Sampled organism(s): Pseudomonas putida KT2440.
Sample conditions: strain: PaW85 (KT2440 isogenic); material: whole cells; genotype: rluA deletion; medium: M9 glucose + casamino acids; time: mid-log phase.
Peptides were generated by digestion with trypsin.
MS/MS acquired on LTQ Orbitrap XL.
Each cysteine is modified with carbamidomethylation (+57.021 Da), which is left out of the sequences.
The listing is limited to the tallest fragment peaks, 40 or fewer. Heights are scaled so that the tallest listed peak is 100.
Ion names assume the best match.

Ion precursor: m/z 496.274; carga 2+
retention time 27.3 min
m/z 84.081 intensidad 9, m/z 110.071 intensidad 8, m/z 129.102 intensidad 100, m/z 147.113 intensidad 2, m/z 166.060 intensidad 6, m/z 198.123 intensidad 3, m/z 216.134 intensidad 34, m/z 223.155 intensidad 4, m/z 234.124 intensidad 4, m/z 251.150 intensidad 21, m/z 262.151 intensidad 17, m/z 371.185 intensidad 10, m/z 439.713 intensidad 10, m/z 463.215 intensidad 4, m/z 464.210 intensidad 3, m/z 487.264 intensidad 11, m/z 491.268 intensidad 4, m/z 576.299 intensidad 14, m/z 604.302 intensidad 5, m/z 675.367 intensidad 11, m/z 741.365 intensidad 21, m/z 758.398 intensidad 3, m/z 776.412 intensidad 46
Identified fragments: 129.10 y1-H2O, 776.41 y7, 216.13 b2, 576.30 y5, 675.37 y6, 487.26 parent-H2O(2+), 84.08 imm. K-NH3, 463.22 y4, 758.40 y7-H2O, 198.12 b2-H2O, 147.11 y1
Candidate: SKTVINSDK
Conf.: 99%
Not ruled out: nothing close
Modified residues: none | Bond coverage: 5 of 8 | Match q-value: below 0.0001 | Order taken from the database: S1-K2, N6-D8